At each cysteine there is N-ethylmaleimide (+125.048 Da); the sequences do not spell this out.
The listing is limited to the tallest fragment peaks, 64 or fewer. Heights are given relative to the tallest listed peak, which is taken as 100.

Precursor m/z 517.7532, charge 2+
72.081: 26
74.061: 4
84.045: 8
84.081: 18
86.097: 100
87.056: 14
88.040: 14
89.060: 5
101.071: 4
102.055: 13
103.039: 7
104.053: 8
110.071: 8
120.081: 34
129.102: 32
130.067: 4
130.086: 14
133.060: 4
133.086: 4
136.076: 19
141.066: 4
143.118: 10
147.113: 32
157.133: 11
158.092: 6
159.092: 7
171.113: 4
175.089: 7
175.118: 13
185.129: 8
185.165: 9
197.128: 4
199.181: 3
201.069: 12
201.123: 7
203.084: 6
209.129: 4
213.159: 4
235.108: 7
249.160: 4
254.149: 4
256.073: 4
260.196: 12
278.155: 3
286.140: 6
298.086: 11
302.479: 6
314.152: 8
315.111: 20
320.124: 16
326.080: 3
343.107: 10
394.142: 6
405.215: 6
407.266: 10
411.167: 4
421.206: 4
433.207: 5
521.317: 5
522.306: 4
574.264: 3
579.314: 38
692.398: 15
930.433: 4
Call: NCIGDFLK, firm
Elemental formula: C46H71N11O14S
Calculated mass: 1033.4903 Da
Share of listed intensity explained: 58%
Backbone bonds with an ion: 5 of 7
Source protein: Cullin-associated NEDD8-dissociated protein 1 (Cand1, P97536)
Protein positions: 1006-1013
Protein's organism: Rattus norvegicus
Precursor neutral mass: 1033.492 Da
Peak assignments:
imm K-NH3	84.081
imm L/I	86.097
a(1)	87.056
imm D	88.040
imm F	120.081
y(1)-H2O	129.102
y(1)-NH3	130.086
internal IG-CO	143.118
y(1)	147.113
internal IG	171.113
y(2)	260.196
internal IGD	286.140
a(2)	315.111
internal GDF	320.124
b(2)-NH3	326.080
b(2)	343.107
y(3)	407.266
internal IGDF	433.207
y(5)	579.314
y(6)	692.398

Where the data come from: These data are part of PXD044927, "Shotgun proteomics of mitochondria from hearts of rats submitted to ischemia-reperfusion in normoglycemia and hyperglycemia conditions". Organism(s): Rattus norvegicus. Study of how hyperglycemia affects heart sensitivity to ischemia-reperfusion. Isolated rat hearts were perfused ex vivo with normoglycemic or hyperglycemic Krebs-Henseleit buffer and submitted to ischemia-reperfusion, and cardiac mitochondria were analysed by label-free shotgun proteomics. Conditions of this sample: material: cardiac mitochondria; treatment: ex vivo ischemia-reperfusion; medium: hyperglycemic Krebs-Henseleit buffer. The peptides come from proteins digested with trypsin. Data were collected on Q Exactive HF.